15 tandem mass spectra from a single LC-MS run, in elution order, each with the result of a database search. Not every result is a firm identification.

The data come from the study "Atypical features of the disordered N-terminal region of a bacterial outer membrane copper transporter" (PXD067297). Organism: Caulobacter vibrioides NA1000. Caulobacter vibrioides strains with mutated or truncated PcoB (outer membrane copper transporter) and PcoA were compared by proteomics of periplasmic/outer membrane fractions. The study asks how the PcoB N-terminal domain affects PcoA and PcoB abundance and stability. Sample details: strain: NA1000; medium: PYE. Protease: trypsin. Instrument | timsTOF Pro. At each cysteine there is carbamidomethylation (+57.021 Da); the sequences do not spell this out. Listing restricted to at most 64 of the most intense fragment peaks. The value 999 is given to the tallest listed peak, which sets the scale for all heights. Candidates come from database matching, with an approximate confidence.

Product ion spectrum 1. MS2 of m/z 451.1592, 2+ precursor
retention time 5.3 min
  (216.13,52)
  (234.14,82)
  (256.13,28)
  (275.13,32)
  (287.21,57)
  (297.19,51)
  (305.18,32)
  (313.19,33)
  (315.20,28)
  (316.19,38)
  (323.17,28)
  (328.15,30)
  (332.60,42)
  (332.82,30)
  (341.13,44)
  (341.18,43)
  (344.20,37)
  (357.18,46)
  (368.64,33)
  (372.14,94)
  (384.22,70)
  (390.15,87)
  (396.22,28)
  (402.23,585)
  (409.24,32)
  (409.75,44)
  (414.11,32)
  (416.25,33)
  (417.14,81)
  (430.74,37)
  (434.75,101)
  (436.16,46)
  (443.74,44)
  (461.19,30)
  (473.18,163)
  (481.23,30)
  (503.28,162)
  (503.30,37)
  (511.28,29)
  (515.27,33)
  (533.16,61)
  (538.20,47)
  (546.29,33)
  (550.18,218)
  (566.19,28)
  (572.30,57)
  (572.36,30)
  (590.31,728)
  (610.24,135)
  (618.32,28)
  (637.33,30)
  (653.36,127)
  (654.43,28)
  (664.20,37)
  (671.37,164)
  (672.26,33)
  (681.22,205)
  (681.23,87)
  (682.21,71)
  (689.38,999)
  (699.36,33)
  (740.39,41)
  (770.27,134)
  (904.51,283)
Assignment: no confident match

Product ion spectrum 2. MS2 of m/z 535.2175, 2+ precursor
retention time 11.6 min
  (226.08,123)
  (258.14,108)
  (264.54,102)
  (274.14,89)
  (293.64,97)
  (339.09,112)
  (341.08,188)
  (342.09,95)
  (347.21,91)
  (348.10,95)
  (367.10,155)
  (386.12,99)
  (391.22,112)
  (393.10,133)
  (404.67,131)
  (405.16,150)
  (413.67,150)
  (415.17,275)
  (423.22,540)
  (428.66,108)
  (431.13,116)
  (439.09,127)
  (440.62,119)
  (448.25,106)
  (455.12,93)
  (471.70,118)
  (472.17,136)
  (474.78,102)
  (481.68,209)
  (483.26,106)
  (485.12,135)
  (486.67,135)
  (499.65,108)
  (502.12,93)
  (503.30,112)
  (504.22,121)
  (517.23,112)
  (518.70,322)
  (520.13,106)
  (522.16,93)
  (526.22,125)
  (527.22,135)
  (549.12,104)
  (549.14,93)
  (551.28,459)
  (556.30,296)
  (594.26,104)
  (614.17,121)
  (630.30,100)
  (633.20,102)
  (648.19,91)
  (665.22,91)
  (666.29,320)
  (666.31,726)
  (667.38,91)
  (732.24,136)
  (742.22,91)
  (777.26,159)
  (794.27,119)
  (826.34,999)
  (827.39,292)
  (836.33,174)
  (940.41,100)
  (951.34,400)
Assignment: none found

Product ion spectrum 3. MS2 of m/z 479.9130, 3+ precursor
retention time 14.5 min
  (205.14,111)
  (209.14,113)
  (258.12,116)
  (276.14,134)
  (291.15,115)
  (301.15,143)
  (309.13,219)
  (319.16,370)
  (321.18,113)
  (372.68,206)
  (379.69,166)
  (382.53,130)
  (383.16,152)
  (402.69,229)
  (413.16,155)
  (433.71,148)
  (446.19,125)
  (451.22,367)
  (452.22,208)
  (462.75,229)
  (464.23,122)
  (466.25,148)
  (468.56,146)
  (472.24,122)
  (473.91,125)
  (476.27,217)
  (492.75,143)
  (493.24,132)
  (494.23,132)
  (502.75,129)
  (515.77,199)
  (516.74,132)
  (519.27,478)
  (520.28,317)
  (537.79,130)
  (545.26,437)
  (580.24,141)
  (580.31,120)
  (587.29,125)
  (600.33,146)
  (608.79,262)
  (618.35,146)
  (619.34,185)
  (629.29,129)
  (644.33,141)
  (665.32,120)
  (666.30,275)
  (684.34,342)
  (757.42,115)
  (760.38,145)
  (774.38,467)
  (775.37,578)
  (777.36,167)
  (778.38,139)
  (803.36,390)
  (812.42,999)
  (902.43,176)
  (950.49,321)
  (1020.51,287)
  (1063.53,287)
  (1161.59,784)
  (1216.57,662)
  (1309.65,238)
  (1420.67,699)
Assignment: unknown

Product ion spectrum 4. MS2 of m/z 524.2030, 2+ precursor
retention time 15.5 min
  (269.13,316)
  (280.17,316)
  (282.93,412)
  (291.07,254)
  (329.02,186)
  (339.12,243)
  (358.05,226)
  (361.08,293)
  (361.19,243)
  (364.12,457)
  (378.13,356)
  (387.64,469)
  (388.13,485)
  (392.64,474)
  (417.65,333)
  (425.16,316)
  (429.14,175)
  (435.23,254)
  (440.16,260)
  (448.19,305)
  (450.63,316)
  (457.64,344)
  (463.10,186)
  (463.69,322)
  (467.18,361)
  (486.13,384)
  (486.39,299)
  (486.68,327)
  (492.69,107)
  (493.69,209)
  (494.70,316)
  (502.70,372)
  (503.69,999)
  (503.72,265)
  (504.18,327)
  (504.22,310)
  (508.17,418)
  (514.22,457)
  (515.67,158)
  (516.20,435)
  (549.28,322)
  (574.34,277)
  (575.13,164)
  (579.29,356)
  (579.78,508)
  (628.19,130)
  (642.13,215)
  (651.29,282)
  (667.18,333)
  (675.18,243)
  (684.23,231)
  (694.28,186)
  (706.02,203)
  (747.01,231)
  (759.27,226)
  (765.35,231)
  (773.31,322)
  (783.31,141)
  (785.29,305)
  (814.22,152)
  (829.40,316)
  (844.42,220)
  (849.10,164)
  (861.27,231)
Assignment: unidentified

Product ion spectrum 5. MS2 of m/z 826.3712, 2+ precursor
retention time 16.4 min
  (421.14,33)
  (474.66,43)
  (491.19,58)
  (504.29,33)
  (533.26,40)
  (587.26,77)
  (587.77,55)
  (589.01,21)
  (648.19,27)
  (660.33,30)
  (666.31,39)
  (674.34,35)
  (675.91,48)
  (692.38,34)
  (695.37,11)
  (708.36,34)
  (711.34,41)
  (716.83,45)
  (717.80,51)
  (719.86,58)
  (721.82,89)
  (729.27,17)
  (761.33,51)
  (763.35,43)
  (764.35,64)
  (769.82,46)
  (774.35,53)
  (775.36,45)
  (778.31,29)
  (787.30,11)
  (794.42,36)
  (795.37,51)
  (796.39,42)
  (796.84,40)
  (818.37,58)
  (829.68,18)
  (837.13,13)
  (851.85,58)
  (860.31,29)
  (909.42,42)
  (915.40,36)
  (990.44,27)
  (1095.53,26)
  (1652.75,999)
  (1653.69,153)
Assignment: no reliable match

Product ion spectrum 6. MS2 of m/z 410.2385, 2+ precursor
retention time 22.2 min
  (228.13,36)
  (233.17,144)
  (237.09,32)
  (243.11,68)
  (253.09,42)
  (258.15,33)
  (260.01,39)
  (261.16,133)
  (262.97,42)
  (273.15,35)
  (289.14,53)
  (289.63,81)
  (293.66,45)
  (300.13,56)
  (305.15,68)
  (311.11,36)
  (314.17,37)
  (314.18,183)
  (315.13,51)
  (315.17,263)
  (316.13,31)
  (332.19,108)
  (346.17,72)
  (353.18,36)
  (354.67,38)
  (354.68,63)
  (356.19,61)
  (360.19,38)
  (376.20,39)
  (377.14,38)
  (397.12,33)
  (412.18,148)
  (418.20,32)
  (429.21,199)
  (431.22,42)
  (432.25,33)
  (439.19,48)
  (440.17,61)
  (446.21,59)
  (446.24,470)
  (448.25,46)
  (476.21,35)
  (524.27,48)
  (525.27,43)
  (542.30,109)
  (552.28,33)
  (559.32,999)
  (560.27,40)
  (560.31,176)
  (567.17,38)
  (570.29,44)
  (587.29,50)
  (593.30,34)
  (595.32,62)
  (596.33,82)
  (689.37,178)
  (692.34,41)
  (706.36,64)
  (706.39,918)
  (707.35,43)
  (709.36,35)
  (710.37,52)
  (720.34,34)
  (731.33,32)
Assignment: IFLNQGK (80%) / other (20%)
Ions assigned: 332.19 y3 | 446.24 y4 | 559.32 y5 | 706.39 y6 | 261.16 b2 | 314.18 y3-H2O | 315.17 y3-NH3 | 429.21 y4-NH3 | 542.30 y5-NH3 | 233.17 a2 | 228.13 internal LN | 243.11 internal NQ | 356.19 internal LNQ

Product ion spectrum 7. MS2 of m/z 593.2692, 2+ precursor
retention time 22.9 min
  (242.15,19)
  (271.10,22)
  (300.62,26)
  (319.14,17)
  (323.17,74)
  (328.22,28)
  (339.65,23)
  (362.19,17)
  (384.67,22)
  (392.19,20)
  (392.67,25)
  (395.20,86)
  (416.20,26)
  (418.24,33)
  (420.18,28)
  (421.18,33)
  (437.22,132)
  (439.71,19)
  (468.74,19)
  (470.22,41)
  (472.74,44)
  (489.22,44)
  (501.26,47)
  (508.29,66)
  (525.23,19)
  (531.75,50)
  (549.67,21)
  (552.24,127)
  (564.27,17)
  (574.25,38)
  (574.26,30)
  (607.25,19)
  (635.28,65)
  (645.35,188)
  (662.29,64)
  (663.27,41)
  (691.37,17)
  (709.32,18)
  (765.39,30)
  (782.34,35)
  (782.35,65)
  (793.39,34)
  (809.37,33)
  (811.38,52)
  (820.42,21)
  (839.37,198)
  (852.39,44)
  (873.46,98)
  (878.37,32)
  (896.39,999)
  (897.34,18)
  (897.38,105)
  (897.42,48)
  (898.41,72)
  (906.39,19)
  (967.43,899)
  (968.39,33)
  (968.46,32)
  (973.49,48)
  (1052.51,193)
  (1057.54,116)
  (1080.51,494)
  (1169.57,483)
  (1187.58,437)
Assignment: no peptide assigned

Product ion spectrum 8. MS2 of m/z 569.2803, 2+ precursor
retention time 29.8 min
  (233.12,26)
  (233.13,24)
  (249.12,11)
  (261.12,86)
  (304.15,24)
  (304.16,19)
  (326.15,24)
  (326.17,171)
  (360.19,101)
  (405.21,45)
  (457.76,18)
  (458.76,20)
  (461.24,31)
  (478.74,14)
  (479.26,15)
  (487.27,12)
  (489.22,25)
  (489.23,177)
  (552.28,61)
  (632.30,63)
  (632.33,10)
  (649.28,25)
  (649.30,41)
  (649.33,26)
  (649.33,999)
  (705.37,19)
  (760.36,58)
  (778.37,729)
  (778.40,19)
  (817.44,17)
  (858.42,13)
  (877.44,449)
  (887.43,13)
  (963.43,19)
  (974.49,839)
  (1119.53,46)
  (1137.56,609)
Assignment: unknown

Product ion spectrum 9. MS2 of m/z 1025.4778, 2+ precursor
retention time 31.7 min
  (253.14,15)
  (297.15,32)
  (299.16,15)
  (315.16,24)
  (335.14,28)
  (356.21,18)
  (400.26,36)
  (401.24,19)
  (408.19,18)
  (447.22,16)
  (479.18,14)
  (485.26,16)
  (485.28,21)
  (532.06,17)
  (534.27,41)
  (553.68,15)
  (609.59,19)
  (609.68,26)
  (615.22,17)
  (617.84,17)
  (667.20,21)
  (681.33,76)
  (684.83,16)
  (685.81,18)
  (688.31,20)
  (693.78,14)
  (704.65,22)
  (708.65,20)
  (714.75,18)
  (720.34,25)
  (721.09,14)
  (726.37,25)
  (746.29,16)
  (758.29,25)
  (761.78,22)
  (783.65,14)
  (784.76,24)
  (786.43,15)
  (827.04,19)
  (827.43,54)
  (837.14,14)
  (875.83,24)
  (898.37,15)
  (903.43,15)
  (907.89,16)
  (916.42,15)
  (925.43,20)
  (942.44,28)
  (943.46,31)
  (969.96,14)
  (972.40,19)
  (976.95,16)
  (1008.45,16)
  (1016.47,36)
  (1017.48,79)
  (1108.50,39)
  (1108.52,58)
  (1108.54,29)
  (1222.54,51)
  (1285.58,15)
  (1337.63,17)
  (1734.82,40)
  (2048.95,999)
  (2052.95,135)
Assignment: unassigned
Seems to contain ions of: VTNIGGDGLNPNTDFSQGSR, 2+, precursor 1024.98. Ions: 485.28 b5 | 534.27 y5 | 681.33 y6 | 827.43 b9 | 1108.50 y10 | 1222.54 y11

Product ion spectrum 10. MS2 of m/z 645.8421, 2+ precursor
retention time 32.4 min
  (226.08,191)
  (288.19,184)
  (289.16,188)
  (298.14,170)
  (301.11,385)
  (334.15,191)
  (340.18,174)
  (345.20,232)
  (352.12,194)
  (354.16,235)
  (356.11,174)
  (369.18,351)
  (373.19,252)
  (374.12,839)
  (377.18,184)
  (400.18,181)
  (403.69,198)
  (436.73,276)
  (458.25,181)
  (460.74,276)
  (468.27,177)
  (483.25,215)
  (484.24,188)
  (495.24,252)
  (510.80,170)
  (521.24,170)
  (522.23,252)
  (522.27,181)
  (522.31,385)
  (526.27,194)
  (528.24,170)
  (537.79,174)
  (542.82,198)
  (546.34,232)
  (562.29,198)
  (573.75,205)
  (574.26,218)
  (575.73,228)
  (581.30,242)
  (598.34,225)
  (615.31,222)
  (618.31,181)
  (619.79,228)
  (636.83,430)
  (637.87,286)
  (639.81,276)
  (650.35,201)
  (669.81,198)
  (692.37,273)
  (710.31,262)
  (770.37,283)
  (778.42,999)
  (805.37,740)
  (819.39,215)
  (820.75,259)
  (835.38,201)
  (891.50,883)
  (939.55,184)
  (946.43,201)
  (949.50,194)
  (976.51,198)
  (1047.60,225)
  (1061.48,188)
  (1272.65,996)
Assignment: no peptide assigned

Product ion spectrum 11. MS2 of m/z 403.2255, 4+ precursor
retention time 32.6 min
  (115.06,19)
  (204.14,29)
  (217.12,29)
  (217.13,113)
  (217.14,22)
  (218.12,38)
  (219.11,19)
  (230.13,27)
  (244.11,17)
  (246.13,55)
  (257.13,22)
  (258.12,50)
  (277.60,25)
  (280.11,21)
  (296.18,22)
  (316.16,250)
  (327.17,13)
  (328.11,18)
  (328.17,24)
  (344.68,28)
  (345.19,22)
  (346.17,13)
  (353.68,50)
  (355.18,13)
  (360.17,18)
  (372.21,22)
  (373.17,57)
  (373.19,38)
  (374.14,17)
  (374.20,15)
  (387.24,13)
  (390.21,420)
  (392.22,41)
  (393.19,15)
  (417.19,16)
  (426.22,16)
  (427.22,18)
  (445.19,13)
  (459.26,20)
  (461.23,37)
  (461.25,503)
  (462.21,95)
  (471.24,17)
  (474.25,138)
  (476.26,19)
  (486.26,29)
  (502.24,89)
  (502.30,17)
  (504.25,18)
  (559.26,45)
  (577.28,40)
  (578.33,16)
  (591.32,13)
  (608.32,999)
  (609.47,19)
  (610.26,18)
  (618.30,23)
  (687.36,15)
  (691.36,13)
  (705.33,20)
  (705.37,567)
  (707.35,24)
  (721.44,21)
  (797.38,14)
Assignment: unidentified

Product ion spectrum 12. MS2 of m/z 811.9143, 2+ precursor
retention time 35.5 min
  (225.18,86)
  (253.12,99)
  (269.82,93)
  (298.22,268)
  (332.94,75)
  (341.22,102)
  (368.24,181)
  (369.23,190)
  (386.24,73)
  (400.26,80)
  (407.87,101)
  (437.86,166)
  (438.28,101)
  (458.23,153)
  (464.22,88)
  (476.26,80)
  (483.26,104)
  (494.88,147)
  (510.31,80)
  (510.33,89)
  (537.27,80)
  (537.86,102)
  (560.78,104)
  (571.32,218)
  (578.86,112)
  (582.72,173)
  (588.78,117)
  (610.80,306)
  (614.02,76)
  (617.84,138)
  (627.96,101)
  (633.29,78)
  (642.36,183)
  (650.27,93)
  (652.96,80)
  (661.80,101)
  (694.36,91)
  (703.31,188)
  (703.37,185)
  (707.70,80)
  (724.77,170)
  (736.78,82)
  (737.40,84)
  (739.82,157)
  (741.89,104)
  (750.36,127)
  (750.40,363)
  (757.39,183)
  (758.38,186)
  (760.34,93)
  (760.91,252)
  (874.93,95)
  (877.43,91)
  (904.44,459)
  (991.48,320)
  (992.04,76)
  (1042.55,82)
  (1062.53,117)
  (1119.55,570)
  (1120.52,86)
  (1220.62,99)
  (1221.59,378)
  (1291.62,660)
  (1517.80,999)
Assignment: no confident match

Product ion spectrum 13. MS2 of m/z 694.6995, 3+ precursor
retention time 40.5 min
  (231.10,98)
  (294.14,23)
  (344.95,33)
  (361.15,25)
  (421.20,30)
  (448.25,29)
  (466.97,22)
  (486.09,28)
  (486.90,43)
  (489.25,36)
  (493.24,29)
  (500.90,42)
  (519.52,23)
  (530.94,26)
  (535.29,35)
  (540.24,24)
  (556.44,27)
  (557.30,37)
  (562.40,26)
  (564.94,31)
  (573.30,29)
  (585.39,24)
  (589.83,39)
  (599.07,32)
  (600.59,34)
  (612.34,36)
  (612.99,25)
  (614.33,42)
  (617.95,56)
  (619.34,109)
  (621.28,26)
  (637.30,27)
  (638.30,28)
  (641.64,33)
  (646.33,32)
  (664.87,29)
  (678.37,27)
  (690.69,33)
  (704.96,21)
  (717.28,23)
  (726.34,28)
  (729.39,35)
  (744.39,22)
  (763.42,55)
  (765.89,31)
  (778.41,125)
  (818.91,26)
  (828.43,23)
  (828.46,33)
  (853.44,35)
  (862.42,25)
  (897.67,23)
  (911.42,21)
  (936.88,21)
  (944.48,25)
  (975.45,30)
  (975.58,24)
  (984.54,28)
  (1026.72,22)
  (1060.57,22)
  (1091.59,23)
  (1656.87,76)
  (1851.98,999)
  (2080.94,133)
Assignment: no confident match

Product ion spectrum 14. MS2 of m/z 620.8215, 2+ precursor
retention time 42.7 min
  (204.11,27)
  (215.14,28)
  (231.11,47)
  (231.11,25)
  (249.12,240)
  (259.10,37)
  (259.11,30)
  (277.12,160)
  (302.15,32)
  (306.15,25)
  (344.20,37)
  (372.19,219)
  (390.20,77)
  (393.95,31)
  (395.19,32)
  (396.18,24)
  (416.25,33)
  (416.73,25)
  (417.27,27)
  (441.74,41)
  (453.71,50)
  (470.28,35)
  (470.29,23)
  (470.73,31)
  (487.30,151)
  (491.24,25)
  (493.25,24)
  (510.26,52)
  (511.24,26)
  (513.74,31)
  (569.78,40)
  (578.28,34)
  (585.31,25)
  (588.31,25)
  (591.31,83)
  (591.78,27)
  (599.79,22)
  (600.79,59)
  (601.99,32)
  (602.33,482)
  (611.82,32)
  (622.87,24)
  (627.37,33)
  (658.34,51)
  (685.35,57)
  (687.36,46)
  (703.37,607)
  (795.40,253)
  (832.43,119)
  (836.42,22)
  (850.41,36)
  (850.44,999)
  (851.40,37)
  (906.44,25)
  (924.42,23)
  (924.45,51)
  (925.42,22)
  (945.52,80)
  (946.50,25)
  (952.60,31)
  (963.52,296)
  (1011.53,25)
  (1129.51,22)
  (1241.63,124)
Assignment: EFLFTDAQLR at M+1 (90%)
Elemental formula: C57H86N14O17; Stretches of unproven order: E1-F2, A7-R10
Ions assigned: 487.30 y4 | 602.33 y5 | 703.37 y6 | 850.44 y7 | 963.52 y8 | 277.12 b2 | 390.20 b3 | 470.28 y4-NH3 | 832.43 y7-H2O | 945.52 y8-H2O | 946.50 y8-NH3 | 259.11 b2-H2O | 372.19 b3-H2O | 249.12 a2

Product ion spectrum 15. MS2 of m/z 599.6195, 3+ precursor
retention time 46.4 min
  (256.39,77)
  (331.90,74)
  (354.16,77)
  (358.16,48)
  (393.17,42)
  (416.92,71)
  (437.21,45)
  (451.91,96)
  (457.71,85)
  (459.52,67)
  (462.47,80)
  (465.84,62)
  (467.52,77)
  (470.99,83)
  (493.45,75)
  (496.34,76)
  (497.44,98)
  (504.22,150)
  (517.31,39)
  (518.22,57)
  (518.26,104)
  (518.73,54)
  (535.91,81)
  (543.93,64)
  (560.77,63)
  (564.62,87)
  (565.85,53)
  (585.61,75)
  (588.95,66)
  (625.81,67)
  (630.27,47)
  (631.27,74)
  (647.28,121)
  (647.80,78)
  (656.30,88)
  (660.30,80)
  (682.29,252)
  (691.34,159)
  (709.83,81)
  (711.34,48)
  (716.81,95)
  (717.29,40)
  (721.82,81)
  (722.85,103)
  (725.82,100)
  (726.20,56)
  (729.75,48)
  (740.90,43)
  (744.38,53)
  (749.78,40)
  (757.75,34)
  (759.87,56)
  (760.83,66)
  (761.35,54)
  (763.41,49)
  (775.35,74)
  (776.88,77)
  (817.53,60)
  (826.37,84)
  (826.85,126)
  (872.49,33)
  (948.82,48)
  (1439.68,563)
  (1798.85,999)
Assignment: unknown